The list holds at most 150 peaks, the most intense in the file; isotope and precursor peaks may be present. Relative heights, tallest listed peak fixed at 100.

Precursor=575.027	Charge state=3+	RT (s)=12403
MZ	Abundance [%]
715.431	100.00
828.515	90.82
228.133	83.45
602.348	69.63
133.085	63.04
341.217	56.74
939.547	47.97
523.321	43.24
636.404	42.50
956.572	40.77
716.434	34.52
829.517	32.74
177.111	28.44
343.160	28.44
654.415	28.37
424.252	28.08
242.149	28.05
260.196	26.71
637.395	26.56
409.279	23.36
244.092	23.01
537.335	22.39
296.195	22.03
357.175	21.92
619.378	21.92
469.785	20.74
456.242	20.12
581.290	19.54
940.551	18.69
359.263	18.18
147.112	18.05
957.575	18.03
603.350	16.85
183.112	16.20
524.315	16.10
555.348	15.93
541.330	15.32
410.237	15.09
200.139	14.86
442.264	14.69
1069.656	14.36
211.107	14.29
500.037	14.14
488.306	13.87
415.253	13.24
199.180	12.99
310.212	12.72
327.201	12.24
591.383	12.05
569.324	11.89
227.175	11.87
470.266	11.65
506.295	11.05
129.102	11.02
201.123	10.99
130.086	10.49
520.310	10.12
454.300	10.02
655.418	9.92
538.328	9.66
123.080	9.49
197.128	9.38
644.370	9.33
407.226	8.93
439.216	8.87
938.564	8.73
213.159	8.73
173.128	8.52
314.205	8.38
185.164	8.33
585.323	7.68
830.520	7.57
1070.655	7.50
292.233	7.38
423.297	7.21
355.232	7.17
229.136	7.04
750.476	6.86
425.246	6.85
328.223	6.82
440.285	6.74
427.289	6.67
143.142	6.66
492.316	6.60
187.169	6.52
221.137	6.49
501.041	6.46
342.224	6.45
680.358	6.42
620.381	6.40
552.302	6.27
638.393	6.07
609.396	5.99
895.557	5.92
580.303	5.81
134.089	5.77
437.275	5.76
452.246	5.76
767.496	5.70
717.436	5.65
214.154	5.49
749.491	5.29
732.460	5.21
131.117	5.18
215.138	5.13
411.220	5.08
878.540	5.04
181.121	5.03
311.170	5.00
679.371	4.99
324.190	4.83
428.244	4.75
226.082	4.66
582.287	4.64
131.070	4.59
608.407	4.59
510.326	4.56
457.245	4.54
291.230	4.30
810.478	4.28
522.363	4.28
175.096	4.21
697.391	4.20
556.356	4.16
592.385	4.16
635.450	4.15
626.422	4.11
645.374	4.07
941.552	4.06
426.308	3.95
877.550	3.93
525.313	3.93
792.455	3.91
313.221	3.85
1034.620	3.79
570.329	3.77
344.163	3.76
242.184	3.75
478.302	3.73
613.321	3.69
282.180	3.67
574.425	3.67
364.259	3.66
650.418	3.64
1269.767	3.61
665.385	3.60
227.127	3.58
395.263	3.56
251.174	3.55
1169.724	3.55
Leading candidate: LNLLTVIQLLNEVLK (0.99)
PTMs: none
Theoretical neutral mass: 1722.0655 Da
Explained intensity: 67%
Bond coverage: 13 of 14
Measured neutral mass: 1722.059 Da
Identified fragments: 715.43 is y6, 828.52 is y7, 228.13 is b2, 602.35 is y5, 341.22 is b3, 939.55 is y8-NH3, 636.40 is b6-H2O, 956.57 is y8, 716.43 is y6 13C, 829.52 is y7 13C, 343.16 is int. NEV, 654.42 is b6, 242.15 is int. IQ, 260.20 is y2, 637.40 is b6-NH3, 244.09 is int. NE, 537.34 is b5-H2O, 296.20 is int. LTV-H2O, 357.18 is int. LNE, 469.79 is y8-H2O²⁺, 456.24 is int. LNEV, 940.55 is y8-NH3 13C, 359.26 is y3, 147.11 is y1, 957.58 is y8 13C, 603.35 is y5 13C, 183.11 is int. TV-H2O, 555.35 is b5, 200.14 is a2, 442.26 is int. NLLT, 1069.66 is y9, 211.11 is b2-NH3, 488.31 is y4, 199.18 is int. LL-CO, 310.21 is int. LLT-H2O, 227.18 is int. LL, 129.10 is y1-H2O, 201.12 is int. TV, 130.09 is y1-NH3, 454.30 is b4, 655.42 is b6 13C, 197.13 is int. LT-H2O, 938.56 is y8-H2O, 213.16 is int. VI, 173.13 is int. TV-CO, 314.21 is int. LTV, 185.16 is int. VI-CO, 585.32 is y5-NH3, 830.52 is y7 13C2, 1070.66 is y9 13C, 355.23 is int. IQL, 229.14 is b2 13C, 750.48 is b7-NH3, 328.22 is int. LLT, 427.29 is int. LLTV, 342.22 is b3 13C, 638.39 is b6-NH3 13C, 895.56 is b8, 437.28 is b4-NH3, 767.50 is b7, 717.44 is y6 13C2, 214.15 is int. IQ-CO, 749.49 is b7-H2O, 215.14 is int. LT, 324.19 is b3-NH3, 226.08 is int. NE-H2O, 457.25 is int. LNEV 13C, 556.36 is b5 13C, 626.42 is a6, 941.55 is y8-NH3 13C2, 426.31 is a4, 877.55 is b8-H2O, 313.22 is a3, 344.16 is int. NEV 13C, 242.18 is y2-H2O, 1269.77 is y11

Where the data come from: In terms of species, the sample is from Homo sapiens. Enzymatic digestion was performed using trypsin. Fragmentation was carried out by HCD.